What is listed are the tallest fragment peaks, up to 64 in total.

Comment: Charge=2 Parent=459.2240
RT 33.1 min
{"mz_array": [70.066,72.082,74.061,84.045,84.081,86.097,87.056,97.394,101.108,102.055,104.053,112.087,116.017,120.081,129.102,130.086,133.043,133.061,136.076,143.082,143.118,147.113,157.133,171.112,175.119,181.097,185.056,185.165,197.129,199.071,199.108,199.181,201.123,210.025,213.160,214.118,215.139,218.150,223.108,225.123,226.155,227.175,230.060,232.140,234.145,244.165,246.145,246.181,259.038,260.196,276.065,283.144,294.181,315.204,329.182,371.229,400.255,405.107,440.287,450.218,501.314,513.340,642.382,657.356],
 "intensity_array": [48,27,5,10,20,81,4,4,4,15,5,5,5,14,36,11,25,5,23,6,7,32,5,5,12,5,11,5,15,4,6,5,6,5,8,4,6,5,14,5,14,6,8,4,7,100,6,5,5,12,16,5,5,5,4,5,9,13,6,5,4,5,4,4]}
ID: C[Carbamidomethyl]DEIGVPK (0.98)
Mods: carbamidomethylation on C1; Molecular formula: C38H64N10O14S; Precursor error: +1.1 ppm; Bond coverage: 5 of 7; Taxon: Porites lobata; Termini: one end was not made by the enzyme; Order not shown by the fragments: C1-D2, G5-V6
Explained peaks: 70.066 (immonium P), 72.082 (immonium V), 84.045 (immonium E-H2O), 84.081 (immonium K-NH3), 86.097 (immonium L/I), 101.108 (immonium K), 102.055 (immonium E), 129.102 (y1-H2O+), 130.086 (y1-NH3+), 133.043 (a1+), 143.118 (internal IG-CO), 147.113 (y1+), 171.112 (internal IG), 197.129 (internal VP), 226.155 (y2-H2O+), 244.165 (y2+), 276.065 (b2+), 400.255 (y4+), 405.107 (b3+), 450.218 (p-H2O++), 513.340 (y5+), 642.382 (y6+)

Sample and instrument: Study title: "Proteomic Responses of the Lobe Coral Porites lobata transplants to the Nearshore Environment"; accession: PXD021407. The sample was taken from Porites lobata. Sample details: material: coral fragment; extract: host S9 post-mitochondrial protein fraction, tryptic digest. Enzyme used for proteolysis: trypsin. Fragmentation was carried out by HCD, with Q Exactive as the instrument.